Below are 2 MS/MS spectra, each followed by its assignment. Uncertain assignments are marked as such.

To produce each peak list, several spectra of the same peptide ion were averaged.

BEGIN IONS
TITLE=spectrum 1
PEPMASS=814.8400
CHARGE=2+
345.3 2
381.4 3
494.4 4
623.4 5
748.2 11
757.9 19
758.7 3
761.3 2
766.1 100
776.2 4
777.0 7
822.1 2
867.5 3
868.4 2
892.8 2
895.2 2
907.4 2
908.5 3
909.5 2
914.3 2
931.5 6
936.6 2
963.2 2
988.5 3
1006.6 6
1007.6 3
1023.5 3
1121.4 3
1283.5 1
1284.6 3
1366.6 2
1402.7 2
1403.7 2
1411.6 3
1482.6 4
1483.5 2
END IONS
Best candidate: KTDYSS(+79.97)EDEIYAK - 65% / KTDYS(+79.97)SEDEIYAK - 35%
Marked peaks (top candidate): [(381.4, "y3"), (494.4, "y4"), (623.4, "y5"), (867.5, "y7"), (1121.4, "y9"), (1284.6, "y10"), (345.3, "b3"), (1006.6, "b8"), (1411.6, "b11"), (936.6, "y8-H3PO4"), (1023.5, "y9-H3PO4"), (1402.7, "y12-H3PO4"), (908.5, "b8-H3PO4"), (988.5, "b8-H2O"), (766.1, "prec-H3PO4 2+"), (1007.6, "b8 M+1"), (1403.7, "y12-H3PO4 M+1")]

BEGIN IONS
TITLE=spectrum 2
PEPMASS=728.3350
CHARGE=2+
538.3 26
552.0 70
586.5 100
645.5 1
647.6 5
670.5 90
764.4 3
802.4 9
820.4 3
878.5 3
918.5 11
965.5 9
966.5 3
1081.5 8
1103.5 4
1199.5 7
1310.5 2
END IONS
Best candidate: VSS(+79.97)HSNLLYNNK - 55% / VS(+79.97)SHSNLLYNNK - 40%
Marked peaks (top candidate): [(538.3, "y4"), (764.4, "y6"), (878.5, "y7"), (965.5, "y8"), (552.0, "y9 2+"), (918.5, "b8"), (1081.5, "b9"), (586.5, "y10-H3PO4 2+"), (820.4, "b8-H3PO4"), (966.5, "y8 M+1")]

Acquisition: Taxonomy: Plasmodium falciparum. Acquired with CID fragmentation. Fragments were measured at unit resolution, so match them within 0.5 m/z.